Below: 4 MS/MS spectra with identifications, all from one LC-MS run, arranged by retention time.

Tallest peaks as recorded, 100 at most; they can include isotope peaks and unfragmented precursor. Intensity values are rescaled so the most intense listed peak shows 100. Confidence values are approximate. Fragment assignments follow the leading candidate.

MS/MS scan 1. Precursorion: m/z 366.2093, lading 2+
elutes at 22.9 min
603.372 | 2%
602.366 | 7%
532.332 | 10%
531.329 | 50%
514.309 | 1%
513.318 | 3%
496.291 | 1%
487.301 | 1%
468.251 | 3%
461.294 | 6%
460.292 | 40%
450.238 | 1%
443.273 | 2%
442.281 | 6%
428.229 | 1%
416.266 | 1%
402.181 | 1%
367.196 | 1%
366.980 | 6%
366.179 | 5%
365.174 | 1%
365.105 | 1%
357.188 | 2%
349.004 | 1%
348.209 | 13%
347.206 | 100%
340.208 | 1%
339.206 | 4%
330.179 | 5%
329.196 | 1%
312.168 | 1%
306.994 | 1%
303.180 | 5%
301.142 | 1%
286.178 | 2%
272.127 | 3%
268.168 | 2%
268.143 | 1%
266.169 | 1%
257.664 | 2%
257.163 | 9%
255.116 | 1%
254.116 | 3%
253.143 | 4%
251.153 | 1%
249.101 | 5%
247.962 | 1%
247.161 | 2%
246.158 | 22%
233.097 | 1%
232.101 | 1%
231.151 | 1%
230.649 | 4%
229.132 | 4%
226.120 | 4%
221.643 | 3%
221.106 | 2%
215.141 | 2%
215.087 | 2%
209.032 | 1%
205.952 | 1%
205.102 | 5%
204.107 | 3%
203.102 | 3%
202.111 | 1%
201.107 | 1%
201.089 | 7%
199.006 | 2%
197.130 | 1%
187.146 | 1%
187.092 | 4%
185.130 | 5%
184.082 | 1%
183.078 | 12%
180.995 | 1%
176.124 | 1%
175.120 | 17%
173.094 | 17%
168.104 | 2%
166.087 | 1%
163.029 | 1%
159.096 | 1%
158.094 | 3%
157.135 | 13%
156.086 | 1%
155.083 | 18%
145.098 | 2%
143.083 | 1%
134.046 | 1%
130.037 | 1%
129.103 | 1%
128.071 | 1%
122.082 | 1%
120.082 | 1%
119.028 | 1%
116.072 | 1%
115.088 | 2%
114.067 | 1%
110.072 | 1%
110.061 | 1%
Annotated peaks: y1 +R = 175.12; y2 +A = 246.16; y3 +T = 347.21; y4 +L = 460.29; y4²⁺ = 230.65; y5 +A = 531.33; y5²⁺ = 266.17; y6 +A = 602.37; b2 +EA = 201.09; b3 +A = 272.13; y1-NH3 = 158.09; y2-NH3 = 229.13; y3-H2O = 329.20; y3-NH3 = 330.18; y4-H2O = 442.28; y4-H2O²⁺ = 221.64; y5-H2O = 513.32; y5-H2O²⁺ = 257.16; b2-H2O = 183.08; b3-H2O = 254.12; b5-H2O = 468.25; a2 = 173.09; int(AA-CO) = 115.09; int(AA) = 143.08; int(AL-CO) = 157.14; int(AL) = 185.13; int(LT-CO) = 187.15; int(LT-H2O) = 197.13; int(LT) = 215.14; int(ALT-H2O) = 268.17; int(ALT) = 286.18; y1 isotope = 176.12; b2-H2O isotope = 184.08; y4²⁺ isotope = 231.15; y2 isotope = 247.16; y5-H2O²⁺ isotope = 257.66; y3 isotope = 348.21; y4 isotope = 461.29; y5 isotope = 532.33; y6 isotope = 603.37
Shortlist:
  EAALTAR | 0.99
Monoisotopic mass: 730.3974 Da
Source protein: Complement component C1q receptor (CD93, Q9NPY3)

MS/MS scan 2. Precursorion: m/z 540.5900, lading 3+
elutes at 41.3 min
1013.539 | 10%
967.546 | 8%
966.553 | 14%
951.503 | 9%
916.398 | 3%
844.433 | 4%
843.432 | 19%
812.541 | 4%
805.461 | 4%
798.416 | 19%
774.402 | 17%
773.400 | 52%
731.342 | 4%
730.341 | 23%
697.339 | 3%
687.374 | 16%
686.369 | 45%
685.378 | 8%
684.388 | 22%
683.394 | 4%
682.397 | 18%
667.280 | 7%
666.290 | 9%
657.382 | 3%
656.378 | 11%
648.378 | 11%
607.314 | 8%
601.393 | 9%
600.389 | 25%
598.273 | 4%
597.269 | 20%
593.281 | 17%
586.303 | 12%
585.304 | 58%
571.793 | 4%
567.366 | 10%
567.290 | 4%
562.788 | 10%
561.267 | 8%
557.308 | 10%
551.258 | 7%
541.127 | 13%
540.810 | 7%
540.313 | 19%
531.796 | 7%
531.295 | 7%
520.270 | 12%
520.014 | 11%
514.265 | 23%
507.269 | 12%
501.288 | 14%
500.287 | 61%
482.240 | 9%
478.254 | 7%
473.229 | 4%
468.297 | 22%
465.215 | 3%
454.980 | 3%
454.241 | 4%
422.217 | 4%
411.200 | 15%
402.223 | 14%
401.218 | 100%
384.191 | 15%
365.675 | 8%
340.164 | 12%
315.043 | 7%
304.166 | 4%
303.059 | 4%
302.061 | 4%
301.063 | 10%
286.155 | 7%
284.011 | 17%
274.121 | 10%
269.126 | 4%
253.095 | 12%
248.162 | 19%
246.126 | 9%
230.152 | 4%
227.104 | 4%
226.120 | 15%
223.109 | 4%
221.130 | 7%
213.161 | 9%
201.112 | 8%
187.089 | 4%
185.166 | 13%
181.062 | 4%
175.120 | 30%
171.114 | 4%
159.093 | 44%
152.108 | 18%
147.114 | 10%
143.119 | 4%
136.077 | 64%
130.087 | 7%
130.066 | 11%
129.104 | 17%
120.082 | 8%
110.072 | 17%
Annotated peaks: y1 +R = 175.12; y2 +E = 304.17; y3 +P = 401.22; y3²⁺ = 201.11; y4 +V = 500.29; y5 +W = 686.37; y6 +S = 773.40; b2 +PQ = 226.12; b3 +N = 340.16; b4 +A = 411.20; b5 +A = 482.24; b6 +D = 597.27; y2-H2O = 286.16; y3-NH3 = 384.19; b5-NH3 = 465.22; b7-H2O = 666.29; b7-NH3 = 667.28; int(PE) = 227.10; int(SW-CO) = 246.13; int(SW) = 274.12; imm(Y) = 136.08; imm(W) = 159.09; y3 isotope = 402.22; y4 isotope = 501.29; b6 isotope = 598.27; y5 isotope = 687.37; y6 isotope = 774.40
Shortlist:
  PQNAADSYSWVPER | 0.99
Monoisotopic mass: 1618.7376 Da
Source protein: Complement component C1q receptor (CD93, Q9NPY3)

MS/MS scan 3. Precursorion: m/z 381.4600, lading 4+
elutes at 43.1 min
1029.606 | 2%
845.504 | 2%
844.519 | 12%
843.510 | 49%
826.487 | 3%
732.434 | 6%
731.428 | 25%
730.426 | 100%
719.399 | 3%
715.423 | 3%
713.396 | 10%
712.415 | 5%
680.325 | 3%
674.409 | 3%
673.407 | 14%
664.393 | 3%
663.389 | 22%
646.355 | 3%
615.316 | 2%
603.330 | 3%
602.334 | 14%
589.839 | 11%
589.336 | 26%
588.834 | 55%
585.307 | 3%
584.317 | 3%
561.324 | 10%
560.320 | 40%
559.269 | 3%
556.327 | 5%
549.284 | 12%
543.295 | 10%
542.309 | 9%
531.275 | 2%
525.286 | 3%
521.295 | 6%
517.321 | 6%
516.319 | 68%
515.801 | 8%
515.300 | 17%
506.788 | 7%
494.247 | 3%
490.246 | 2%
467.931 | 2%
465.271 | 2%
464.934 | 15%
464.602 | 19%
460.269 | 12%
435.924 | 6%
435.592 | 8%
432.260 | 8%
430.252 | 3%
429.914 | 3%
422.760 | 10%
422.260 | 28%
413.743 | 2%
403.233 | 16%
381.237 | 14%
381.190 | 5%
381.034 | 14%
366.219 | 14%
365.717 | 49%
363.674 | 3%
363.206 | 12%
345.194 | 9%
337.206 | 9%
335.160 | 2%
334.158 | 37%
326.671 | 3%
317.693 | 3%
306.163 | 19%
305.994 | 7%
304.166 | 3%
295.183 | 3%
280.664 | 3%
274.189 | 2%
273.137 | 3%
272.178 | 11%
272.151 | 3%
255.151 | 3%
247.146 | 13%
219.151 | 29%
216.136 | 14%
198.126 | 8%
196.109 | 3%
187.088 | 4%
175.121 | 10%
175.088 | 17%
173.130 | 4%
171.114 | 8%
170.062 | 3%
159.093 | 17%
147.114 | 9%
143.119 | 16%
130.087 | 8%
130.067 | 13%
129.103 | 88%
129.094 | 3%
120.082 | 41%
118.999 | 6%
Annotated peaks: y1 +K = 147.11; y3 +RE = 432.26; y4 +Q = 560.32; y4²⁺ = 280.66; y5 +L = 673.41; y5²⁺ = 337.21; y6 +G = 730.43; y6²⁺ = 365.72; y7 +I = 843.51; y7²⁺ = 422.26; y8²⁺ +W = 515.30; y9²⁺ +F = 588.83; y10³⁺ +K = 435.59; y11³⁺ +S = 464.60; b4 = 494.25; b5 +W = 680.33; y1-H2O = 129.10; y1-NH3 = 130.09; y4-H2O = 542.31; y4-NH3 = 543.30; y4-NH3²⁺ = 272.15; y6-H2O = 712.42; y6-NH3 = 713.40; y7-NH3 = 826.49; y7-NH3²⁺ = 413.74; y8-NH3²⁺ = 506.79; int(IG-CO) = 143.12; int(IG) = 171.11; int(SK-H2O) = 198.13; int(SK) = 216.14; int(FW-CO) = 306.16; int(FW) = 334.16; int(SKF-H2O) = 345.19; int(SKF) = 363.21; int(SKFW) = 549.28; imm(F) = 120.08; imm(W) = 159.09; int(FW) isotope = 335.16; y6²⁺ isotope = 366.22; y7²⁺ isotope = 422.76; y10³⁺ isotope = 435.92; y11³⁺ isotope = 464.93; y11³⁺ 2nd isotope = 465.27; y8²⁺ isotope = 515.80; y4 isotope = 561.32; y9²⁺ isotope = 589.34; y9²⁺ 2nd isotope = 589.84; y5 isotope = 674.41; y6 isotope = 731.43; y6 2nd isotope = 732.43; y7 isotope = 844.52
Shortlist:
  MSKFWIGLQREK | 0.90
Monoisotopic mass: 1521.8126 Da
Source protein: Complement component C1q receptor (CD93, Q9NPY3)

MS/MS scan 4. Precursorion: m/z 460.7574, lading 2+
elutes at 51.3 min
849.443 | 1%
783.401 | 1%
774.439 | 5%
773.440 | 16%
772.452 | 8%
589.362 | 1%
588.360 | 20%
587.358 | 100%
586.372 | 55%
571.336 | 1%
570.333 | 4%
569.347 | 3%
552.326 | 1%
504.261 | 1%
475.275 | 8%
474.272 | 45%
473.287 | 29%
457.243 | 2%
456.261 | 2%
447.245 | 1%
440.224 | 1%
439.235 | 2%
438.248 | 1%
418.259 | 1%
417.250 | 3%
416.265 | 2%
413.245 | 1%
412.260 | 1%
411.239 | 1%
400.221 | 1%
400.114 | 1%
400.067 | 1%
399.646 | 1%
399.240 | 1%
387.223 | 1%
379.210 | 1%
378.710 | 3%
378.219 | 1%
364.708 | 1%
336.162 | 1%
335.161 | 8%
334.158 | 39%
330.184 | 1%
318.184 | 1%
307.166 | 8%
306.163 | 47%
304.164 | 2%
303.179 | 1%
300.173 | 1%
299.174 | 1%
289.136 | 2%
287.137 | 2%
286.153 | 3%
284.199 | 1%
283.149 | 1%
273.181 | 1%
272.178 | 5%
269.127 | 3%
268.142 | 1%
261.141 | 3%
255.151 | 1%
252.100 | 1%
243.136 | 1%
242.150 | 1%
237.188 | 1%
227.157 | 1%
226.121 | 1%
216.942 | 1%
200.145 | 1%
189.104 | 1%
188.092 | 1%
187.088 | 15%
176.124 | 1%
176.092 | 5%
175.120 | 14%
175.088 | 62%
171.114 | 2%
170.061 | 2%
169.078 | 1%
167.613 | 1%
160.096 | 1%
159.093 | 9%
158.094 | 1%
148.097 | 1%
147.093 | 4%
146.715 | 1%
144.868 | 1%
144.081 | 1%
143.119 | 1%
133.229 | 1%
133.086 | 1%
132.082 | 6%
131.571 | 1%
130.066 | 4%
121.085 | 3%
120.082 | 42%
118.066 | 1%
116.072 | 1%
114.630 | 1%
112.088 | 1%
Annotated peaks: y1 +R = 175.12; y2 +Q(+0.98) = 304.16; y3 +L = 417.25; y4 +G = 474.27; y5 +I = 587.36; y6 +W = 773.44; y6²⁺ = 387.22; b2 +FW = 334.16; b3 +I = 447.25; b4 +G = 504.26; y1-NH3 = 158.09; y2-H2O = 286.15; y2-NH3 = 287.14; y3-H2O = 399.24; y3-NH3 = 400.22; y4-H2O = 456.26; y4-NH3 = 457.24; y5-NH3 = 570.33; y6-NH3²⁺ = 378.71; a2 = 306.16; int(IG-CO) = 143.12; int(IG) = 171.11; int(LQ(+0.98)) = 243.14; int(WI-CO) = 272.18; int(IGL) = 284.20; int(WI) = 300.17; int(IGLQ(+0.98)) = 413.25; imm(R-NH3) = 112.09; imm(F) = 120.08; imm(W) = 159.09; imm(F) isotope = 121.09; imm(W) isotope = 160.10; y1 isotope = 176.12; int(WI-CO) isotope = 273.18; a2 isotope = 307.17; b2 isotope = 335.16; b2 2nd isotope = 336.16; y6-NH3²⁺ isotope = 379.21; y4 isotope = 475.28; y5-NH3 isotope = 571.34; y5 isotope = 588.36; y5 2nd isotope = 589.36; y6 isotope = 774.44
Shortlist:
  FWIGLQ(+0.98)R | 0.99
Monoisotopic mass: 919.4916 Da
Source protein: Complement component C1q receptor (CD93, Q9NPY3)

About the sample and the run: Sample origin: Homo sapiens. enzyme=trypsin. How were the ions fragmented? By HCD.